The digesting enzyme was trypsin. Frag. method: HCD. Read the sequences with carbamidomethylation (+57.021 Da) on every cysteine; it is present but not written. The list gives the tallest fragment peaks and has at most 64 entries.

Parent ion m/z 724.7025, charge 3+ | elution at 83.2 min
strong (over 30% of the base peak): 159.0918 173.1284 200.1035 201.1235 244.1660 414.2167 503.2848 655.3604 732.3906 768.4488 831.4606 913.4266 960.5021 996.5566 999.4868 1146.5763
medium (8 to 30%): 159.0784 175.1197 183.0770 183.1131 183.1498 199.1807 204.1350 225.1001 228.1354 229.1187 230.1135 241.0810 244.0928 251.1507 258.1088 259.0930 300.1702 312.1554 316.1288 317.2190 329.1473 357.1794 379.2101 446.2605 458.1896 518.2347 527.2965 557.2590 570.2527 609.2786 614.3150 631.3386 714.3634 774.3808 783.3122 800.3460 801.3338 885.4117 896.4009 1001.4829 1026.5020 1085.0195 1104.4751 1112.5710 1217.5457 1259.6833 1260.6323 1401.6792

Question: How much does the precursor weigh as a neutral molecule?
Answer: Evaluating 3 × (m/z − 1.00728) gives 2171.086 Da.

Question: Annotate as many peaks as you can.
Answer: 159.0918 -> imm(W), 173.1284 -> internal VT-CO, 183.0770 -> b2-NH3, 183.1131 -> internal VT-H2O, 200.1035 -> b2, 201.1235 -> internal VT, 204.1350 -> y2, 228.1354 -> internal NI, 229.1187 -> internal EV, 230.1135 -> internal TQ, 241.0810 -> internal EE-H2O, 244.0928 -> internal EN, 258.1088 -> internal QE, 259.0930 -> internal EE, 300.1702 -> internal LW, 316.1288 -> internal WE, 317.2190 -> y3, 329.1473 -> b3, 357.1794 -> internal ENI, 446.2605 -> y4, 458.1896 -> b4, 503.2848 -> y5, 527.2965 -> internal NILW, 557.2590 -> b5, 614.3150 -> y6-NH3, 631.3386 -> y6, 732.3906 -> y7, 783.3122 -> b7-NH3, 800.3460 -> b7, 831.4606 -> y8, 896.4009 -> b8-NH3, 913.4266 -> b8, 960.5021 -> y9, 1026.5020 -> b9, 1146.5763 -> y10, 1259.6833 -> y11

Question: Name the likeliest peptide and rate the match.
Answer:
1) AQEEVENILWEVTQGELGK (confident, 99%)

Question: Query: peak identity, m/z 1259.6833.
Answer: The ion observed at m/z 1259.6833 is y11. It represents the last 11 residues (LWEVTQGELGK), charge 1+.

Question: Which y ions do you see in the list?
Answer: y2, y3, y4, y5, y6, y7, y8, y9, y10 and y11.

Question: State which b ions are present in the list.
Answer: b2, b3, b4, b5, b7, b8 and b9.

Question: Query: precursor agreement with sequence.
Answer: Compared with the calculated m/z (724.6988), the error amounts to +5.1 ppm.